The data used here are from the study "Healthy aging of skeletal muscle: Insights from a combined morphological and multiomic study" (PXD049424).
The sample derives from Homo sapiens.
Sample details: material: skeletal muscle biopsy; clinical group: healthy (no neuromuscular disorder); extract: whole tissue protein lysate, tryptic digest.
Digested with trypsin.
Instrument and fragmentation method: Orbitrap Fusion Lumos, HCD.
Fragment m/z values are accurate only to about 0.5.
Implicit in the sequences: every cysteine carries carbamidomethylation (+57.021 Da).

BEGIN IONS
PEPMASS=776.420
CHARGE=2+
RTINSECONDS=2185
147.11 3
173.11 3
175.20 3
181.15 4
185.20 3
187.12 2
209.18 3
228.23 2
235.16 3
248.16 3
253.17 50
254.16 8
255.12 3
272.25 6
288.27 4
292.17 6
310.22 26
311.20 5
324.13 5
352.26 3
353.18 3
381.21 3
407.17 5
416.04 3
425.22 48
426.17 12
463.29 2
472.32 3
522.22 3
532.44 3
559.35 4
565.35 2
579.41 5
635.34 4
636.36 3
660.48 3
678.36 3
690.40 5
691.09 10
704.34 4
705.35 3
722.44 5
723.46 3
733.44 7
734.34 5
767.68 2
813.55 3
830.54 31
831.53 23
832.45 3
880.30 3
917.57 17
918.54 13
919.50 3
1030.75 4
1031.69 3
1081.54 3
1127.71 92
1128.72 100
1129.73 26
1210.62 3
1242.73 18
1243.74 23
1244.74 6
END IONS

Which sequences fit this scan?
TAHDPISPPGPPIPR [99%]

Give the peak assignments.
y11 (1127.71); b4 (425.22); y8 (830.54); b3 (310.22); y12 (1242.73); y9 (917.57); y9+i (918.54); b4+i (426.17); y7 (733.44); b3-H2O (292.17); y2 (272.25); y13^2 (690.40); b4-H2O (407.17); b7 (722.44); y5 (579.41); b7-H2O (704.34); b6 (635.34); y10 (1030.75); y10+i (1031.69); y1 (175.20); y8-NH3 (813.55); b7+i (723.46); b2 (173.11); b7-H2O+i (705.35); b5 (522.22)

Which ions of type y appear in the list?
y1, y2, y5, y7, y8, y9, y10, y11, y12 and y13.

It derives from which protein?
Titin (TTN, Q8WZ42), residues 15922 to 15936.